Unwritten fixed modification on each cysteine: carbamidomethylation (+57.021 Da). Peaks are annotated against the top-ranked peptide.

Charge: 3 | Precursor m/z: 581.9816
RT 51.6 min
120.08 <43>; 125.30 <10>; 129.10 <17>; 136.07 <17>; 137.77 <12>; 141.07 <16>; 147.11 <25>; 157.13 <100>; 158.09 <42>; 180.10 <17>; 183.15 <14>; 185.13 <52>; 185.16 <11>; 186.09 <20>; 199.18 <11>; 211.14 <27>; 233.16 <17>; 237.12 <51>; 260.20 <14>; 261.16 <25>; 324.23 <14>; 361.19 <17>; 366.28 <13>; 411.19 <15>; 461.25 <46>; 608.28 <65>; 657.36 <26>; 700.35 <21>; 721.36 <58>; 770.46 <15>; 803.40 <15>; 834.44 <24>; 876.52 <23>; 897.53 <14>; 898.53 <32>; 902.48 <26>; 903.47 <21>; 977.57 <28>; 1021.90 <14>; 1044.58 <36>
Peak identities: {"a2": 157.13, "y1-NH3": 158.09, "internal PL-CO": 183.15, "b2": 185.13, "internal PL": 211.14, "y6 2+": 361.19, "y4": 461.25, "y5": 608.28, "b7": 700.35, "y6": 721.36, "y7": 834.44, "y9": 1044.58}
Assignment: AIEGELSPLIIM[+15.9949]ATNR
ID confidence: high, 90%
Elemental formula: C75H130N20O25S
Theoretical neutral mass: 1742.9237 Da
Share of listed intensity explained: 47%
Neutral mass: 1742.923 Da
Order not fixed by the main ion series: A1-I2, E3-S7, P8-L9, A13-R16

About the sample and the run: The sample under study is from Caenorhabditis elegans. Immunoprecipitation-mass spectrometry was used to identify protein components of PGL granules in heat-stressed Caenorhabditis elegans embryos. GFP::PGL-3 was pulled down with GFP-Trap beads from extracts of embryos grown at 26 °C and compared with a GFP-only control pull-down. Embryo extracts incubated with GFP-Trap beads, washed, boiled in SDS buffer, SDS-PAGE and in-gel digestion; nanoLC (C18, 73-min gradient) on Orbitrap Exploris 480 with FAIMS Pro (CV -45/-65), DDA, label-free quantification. Sample details: material: embryos; treatment: heat stress (26 °C); extract: GFP-Trap immunoprecipitation. Enzymatic digestion was performed using trypsin. Instrument used: Orbitrap Exploris 480. Fragmentation used: HCD.